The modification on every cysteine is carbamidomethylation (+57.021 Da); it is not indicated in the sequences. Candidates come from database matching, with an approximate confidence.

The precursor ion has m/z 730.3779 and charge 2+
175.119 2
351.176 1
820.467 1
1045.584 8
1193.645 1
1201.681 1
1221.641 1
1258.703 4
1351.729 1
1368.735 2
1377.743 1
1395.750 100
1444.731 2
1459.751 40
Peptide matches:
- [Gln->pyro-Glu]-QM[Oxidation]RPGAFLVNTAR - 0.90
Error: +0.7 ppm
Share of listed intensity explained: 33%
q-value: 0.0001
Precursor neutral mass: 1458.741 Da
Stretches of unproven order: Q1-M2, P4-A6, F7-A12
Fragment matches:
y1	175.12
b3-64	351.18
y7	820.47
y10	1045.58
y11	1201.68
b12-64	1221.64
prec	1459.75

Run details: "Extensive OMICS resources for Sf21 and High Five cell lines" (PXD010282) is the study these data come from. Species in the dataset: Spodoptera frugiperda and Trichoplusia ni. Experimental condition: strain: High Five; material: cells; extract: tryptic peptides, high pH reversed-phase prefractionated; method: MaxQuant Andromeda peak list, HCD FTMS. The digest was prepared with trypsin. The peak lists were processed by MaxQuant, which moves fragments of known charge to their 1+ m/z.